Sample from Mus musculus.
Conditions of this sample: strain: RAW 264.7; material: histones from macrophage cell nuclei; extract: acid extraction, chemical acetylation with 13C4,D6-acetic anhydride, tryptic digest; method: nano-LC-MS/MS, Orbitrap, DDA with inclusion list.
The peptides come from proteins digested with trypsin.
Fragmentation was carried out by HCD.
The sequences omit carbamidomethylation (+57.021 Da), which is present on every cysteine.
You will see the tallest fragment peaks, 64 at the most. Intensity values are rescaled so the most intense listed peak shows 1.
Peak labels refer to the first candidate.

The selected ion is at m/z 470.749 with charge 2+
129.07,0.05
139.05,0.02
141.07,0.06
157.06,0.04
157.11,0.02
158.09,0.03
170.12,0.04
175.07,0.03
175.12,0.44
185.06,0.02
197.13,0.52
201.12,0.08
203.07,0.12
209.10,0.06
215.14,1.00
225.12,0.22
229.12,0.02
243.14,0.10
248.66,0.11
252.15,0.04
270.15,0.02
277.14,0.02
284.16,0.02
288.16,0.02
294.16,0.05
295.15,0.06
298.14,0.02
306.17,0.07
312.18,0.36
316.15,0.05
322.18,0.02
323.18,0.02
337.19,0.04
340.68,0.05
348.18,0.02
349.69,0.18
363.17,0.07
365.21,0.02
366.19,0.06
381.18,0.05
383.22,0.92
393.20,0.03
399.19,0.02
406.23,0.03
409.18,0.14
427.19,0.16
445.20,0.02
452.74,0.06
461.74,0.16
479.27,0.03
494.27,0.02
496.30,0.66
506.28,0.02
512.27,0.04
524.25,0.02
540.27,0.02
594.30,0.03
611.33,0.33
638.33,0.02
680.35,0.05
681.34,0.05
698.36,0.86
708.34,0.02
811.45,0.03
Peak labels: 175.12 is y1 +R | 383.22 is y3 +AH | 496.30 is y4 +I | 248.66 is y4 2+ | 611.33 is y5 +D | 306.17 is y5 2+ | 698.36 is y6 +S | 349.69 is y6 2+ | 811.45 is y7 +L | 406.23 is y7 2+ | 243.14 is b2 +EL | 445.20 is b4 +SD | 157.11 is y1-H2O | 158.09 is y1-NH3 | 295.15 is y2-NH3 | 365.21 is y3-H2O | 366.19 is y3-NH3 | 479.27 is y4-NH3 | 594.30 is y5-NH3 | 680.35 is y6-H2O | 681.34 is y6-NH3 | 340.68 is y6-H2O 2+ | 225.12 is b2-H2O | 427.19 is b4-H2O | 540.27 is b5-H2O | 215.14 is a2 | 461.74 is parent-H2O 2+ | 175.07 is int. SD-CO | 185.06 is int. SD-H2O | 201.12 is int. LS | 203.07 is int. SD | 209.10 is int. AH | 229.12 is int. DI | 298.14 is int. LSD-H2O | 316.15 is int. LSD
Best hit: ELSDIAHR, 99%
PTMs: none; Chemical formula: C39H65N13O14; Calculated monoisotopic mass: 939.4774 Da; Matched intensity: 77%; Cleavages seen: 6 of 7; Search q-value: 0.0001; Precursor neutral mass: 939.483 Da; Residues the ladder does not order: A6-H7